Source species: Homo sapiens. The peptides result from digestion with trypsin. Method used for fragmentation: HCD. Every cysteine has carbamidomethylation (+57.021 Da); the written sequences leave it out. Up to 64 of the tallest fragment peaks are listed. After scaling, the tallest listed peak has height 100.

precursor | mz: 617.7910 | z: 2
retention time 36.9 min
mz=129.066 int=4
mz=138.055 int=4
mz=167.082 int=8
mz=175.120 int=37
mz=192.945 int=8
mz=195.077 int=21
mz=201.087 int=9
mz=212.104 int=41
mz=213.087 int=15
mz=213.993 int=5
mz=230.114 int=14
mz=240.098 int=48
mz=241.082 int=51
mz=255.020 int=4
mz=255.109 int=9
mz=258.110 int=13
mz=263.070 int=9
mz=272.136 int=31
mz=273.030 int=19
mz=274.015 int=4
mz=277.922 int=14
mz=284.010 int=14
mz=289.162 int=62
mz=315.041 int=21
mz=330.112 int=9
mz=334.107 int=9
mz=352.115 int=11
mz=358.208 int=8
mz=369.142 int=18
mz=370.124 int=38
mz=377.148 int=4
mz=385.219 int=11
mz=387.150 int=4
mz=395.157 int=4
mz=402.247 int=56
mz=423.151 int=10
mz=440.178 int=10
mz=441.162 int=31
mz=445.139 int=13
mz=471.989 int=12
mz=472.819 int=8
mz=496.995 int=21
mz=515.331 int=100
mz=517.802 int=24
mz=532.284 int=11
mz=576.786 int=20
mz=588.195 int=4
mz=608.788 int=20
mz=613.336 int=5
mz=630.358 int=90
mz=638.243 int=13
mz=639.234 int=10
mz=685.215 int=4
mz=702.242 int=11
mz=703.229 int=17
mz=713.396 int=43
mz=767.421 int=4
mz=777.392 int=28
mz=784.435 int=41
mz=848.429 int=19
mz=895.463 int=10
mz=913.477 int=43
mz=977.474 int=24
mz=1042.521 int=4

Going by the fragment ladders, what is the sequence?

Neutral mass 1233.567 Da (precursor m/z 617.7910, 2+).

Stepping through the y ions from the C-terminus, beginning from water plus a proton (19.018):
y1 175.120: +156.102 = R
y2 289.162: +114.042 = N
y3 402.247: +113.085 = L/I
y4 515.331: +113.084 = L/I
y5 630.358: +115.027 = D
y6 777.392: +147.034 = M(+15.99)
y7 848.429: +71.037 = A
y8 977.474: +129.045 = E
From the final y ion to the full peptide (MH+): 257.10 = tentatively A + W, or C(+57.02) + P, or E + Q, order unknown

b fragments, read from the N-terminus, starting with one proton (1.007):
b2 258.110: +257.103 = tentatively A + W, or C(+57.02) + P, or E + Q, order unknown
b3 387.150: +129.040 = E

Sequence with mass gaps: [257.103]EAM(ox)DLLNR. L is written for L/I.

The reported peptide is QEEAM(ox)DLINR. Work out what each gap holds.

QE accounts for the 257.103 gap (calc. 257.101).
The whole peptide comes to 1233.566 Da, against 1233.567 measured.

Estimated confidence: 0.99
Peaks accounted for: 515.331 y4; 630.358 y5; 289.162 y2; 402.247 y3; 241.082 b2-17; 240.098 b2-18; 913.477 y8-64; 713.396 y6-64; 784.435 y7-64; 370.124 b3-17; 175.120 y1; 272.136 y2-17; 441.162 b4-17; 777.392 y6; 977.474 y8; 608.788 p-18^2; 848.429 y7; 369.142 b3-18; 703.229 b6-17; 230.114 a2; 258.110 b2; 702.242 b6-18; 385.219 y3-17; 440.178 b4-18; 201.087 internal EA; 334.107 internal AM(ox)D; 263.070 internal M(ox)D; 613.336 y5-17; 387.150 b3; 588.195 b5-17; 1042.521 y9-64